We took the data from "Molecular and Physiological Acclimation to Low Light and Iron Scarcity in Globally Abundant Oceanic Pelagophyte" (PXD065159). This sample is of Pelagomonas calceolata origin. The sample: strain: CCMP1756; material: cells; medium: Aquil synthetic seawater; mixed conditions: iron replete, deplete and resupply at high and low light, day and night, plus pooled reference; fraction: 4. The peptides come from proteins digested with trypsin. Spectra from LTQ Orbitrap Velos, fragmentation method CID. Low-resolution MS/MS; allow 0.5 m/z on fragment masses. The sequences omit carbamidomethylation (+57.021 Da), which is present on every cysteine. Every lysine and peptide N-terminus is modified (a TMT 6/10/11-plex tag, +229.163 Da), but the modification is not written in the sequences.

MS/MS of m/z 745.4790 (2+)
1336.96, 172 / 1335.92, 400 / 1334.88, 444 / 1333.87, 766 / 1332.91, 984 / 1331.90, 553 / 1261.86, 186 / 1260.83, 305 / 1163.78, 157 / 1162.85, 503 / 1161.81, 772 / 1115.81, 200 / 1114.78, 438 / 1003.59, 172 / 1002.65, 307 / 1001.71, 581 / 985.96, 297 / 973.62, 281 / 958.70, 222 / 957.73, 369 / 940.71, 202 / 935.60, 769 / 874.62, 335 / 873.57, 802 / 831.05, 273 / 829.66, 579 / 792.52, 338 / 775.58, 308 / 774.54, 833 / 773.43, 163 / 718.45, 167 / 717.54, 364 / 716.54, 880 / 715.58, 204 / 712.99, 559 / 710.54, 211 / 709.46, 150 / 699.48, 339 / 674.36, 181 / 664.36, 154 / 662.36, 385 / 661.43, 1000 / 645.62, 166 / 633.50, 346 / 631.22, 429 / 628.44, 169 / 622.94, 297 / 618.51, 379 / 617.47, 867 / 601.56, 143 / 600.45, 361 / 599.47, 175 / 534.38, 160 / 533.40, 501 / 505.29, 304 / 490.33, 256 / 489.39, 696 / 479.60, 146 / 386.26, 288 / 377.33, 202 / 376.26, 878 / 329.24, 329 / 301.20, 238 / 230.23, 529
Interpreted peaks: 376.26: y1, 489.39: y2, 617.47: y3, 716.54: y4, 829.66: y5, 957.73: y6, 479.60: y6²⁺, 1161.81: y8, 329.24: b1, 386.26: b2, 533.40: b3, 661.43: b4, 774.54: b5, 873.57: b6, 1001.71: b7, 1114.78: b8, 599.47: y3-H2O, 940.71: y6-NH3, 301.20: a1, 505.29: a3, 377.33: y1 13C, 490.33: y2 13C, 534.38: b3 13C, 618.51: y3 13C, 662.36: b4 13C, 717.54: y4 13C, 775.58: b5 13C, 874.62: b6 13C, 958.70: y6 13C, 1002.65: b7 13C, 1115.81: b8 13C, 1162.85: y8 13C
Best hit: VGFQLVQLK
Reliability: near certain
Also possible: none in contention
Modified residues: only the fixed ones; Chemical formula: C65[13C]8H122N14[15N]2O16; Precursor error: +0.0 ppm; Intensity explained: 58%; Cleavages seen: 8 of 8; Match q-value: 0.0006; Source protein: Uncharacterized protein (PECAL_4P26480, A0A8J2SYB8); Measured neutral mass: 1488.943 Da